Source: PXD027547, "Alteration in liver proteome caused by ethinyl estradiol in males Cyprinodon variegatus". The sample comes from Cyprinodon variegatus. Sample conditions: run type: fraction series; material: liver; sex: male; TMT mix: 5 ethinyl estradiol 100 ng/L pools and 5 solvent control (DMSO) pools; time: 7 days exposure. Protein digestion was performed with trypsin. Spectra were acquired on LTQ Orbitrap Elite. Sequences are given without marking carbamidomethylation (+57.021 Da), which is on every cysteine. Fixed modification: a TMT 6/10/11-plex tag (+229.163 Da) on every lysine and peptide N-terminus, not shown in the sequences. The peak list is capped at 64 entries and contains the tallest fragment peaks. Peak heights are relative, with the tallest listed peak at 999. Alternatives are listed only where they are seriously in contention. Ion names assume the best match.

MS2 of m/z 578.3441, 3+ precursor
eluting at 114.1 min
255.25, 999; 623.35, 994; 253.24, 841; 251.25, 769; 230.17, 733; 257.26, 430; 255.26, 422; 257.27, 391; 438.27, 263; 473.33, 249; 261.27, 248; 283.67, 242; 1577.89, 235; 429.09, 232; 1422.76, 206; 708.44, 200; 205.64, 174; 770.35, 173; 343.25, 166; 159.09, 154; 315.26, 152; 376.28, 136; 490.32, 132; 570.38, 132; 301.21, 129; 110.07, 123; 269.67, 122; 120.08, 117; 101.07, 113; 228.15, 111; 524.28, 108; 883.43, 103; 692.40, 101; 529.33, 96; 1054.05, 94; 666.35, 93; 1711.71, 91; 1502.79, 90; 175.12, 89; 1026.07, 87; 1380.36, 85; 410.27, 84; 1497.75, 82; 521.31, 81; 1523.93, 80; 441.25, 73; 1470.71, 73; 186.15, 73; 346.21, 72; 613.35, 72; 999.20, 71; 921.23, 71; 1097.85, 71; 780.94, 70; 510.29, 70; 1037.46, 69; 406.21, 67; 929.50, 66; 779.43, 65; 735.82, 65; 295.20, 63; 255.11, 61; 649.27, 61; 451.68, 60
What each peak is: y1 +K = 376.28; y2 +P = 473.33; y3 +P = 570.38; y7²⁺ = 521.31; b1 +I = 343.25; b2 +W = 529.33; b3 +Y = 692.40; b4 +S = 779.43; a1 = 315.26; immonium W = 159.09; intact tag = 230.17
Best candidate: IWYSLDRPPK
Confidence: highly likely
PTMs: only the fixed ones | Elemental formula: C77[13C]8H131N17[15N]2O19 | Share of listed intensity explained: 17% | Cleavages seen: 7 of 9 | Observed mass: 1732.010 Da